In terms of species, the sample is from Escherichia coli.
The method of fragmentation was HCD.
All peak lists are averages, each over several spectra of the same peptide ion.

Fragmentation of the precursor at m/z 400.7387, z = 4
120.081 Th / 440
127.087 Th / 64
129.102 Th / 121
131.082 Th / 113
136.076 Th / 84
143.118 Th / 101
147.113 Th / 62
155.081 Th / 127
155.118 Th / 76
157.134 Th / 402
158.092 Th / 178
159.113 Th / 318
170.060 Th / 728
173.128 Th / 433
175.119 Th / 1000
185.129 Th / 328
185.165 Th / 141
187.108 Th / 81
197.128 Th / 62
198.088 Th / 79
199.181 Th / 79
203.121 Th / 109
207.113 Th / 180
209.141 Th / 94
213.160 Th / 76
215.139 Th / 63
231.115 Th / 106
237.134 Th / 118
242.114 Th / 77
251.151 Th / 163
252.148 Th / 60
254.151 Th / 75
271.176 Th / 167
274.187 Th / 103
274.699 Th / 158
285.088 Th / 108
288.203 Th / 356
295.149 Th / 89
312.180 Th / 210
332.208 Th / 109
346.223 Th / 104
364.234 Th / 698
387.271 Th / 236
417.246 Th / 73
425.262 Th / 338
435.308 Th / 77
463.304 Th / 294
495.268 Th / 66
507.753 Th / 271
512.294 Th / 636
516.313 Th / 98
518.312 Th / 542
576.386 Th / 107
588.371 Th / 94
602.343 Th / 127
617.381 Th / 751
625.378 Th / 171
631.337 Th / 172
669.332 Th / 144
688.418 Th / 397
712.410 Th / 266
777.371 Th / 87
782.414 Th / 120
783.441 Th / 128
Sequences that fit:
  LLHVLPGSASLSLHR	near certain
Elemental formula: C72H122N22O19
Monoisotopic mass: 1598.9257 Da
Share of listed intensity explained: 34%
Bonds covered: 10 of 14
Protein match: Universal stress protein UP12 (uspG, P39177)
Protein positions: 36-50
Organism: Escherichia coli
Peak assignments: 175.119: y1, 312.180: y2, 425.262: y3, 512.294: y4, 625.378: y5, 712.410: y6, 783.441: y7, 364.234: b3, 463.304: b4, 576.386: b5, 158.092: y1-NH3, 295.149: y2-NH3, 495.268: y4-NH3, 346.223: b3-H2O, 199.181: a2, 435.308: a4, 242.114: int. PGS